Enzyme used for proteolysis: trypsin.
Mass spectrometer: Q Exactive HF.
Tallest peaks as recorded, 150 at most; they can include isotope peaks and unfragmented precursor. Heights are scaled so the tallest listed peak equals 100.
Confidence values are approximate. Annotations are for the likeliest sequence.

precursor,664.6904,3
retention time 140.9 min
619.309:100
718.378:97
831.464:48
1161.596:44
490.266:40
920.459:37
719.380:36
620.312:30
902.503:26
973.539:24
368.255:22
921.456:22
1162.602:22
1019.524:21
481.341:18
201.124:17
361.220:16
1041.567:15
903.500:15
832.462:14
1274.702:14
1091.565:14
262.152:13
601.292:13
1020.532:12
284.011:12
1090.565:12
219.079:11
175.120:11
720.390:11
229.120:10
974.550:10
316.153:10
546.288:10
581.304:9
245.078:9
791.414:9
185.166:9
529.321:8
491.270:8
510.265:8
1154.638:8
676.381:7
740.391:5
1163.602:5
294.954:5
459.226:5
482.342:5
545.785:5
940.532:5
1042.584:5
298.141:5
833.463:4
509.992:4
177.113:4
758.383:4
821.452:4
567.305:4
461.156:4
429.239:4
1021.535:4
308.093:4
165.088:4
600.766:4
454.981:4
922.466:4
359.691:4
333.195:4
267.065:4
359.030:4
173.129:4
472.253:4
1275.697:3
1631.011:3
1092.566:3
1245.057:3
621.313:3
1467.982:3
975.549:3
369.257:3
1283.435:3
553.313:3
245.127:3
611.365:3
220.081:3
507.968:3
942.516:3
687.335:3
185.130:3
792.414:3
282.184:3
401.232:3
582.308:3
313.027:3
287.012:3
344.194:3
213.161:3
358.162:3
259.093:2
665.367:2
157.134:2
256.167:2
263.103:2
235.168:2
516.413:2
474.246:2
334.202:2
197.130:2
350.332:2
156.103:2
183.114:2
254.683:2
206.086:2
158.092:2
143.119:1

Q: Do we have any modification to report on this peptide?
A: No modification to report.

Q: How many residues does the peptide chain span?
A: Its length is 18 residues.

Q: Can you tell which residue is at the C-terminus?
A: Arginine, R.

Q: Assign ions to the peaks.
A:
m/z 157.134: internal AL-CO
m/z 158.092: y1-NH3
m/z 175.120: y1
m/z 185.130: internal AL
m/z 185.166: internal LV-CO
m/z 197.130: internal PV
m/z 201.124: internal EV-CO
m/z 213.161: internal LV
m/z 229.120: internal EV
m/z 245.078: internal DE
m/z 245.127: y2-NH3
m/z 256.167: internal AAL
m/z 259.093: internal EE
m/z 262.152: y2
m/z 263.103: internal FD
m/z 298.141: internal EVS-H2O
m/z 316.153: internal EVS
m/z 333.195: b3
m/z 344.194: y3-NH3
m/z 358.162: internal VEE
m/z 359.691: y6(2+)
m/z 361.220: y3
m/z 459.226: internal PVFD
m/z 472.253: y4-H2O
m/z 490.266: y4
m/z 491.270: internal FPVF
m/z 510.265: b9(2+)
m/z 529.321: b5
m/z 545.785: b10(2+)
m/z 581.304: b11(2+)
m/z 601.292: y5-H2O
m/z 619.309: y5
m/z 620.312: y5+i
m/z 621.313: y5+2i
m/z 676.381: b6
m/z 687.335: internal PVFDEV
m/z 718.378: y6
m/z 719.380: y6+i
m/z 720.390: y6+2i
m/z 791.414: b7
m/z 792.414: b7+i
m/z 831.464: y7
m/z 832.462: y7+i
m/z 833.463: y7+2i
m/z 902.503: y8
m/z 903.500: y8+i
m/z 920.459: b8
m/z 921.456: b8+i
m/z 922.466: b8+2i
m/z 973.539: y9
m/z 974.550: y9+i
m/z 975.549: y9+2i
m/z 1019.524: b9
m/z 1020.532: b9+i
m/z 1021.535: b9+2i
m/z 1090.565: b10
m/z 1091.565: b10+i
m/z 1092.566: b10+2i
m/z 1161.596: b11
m/z 1162.602: b11+i
m/z 1163.602: b11+2i

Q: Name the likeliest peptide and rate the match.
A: KGFPVFDEVAALVEEVSR
Probability: 99%

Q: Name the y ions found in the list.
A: y1, y2, y3, y4, y5, y6, y7, y8 and y9.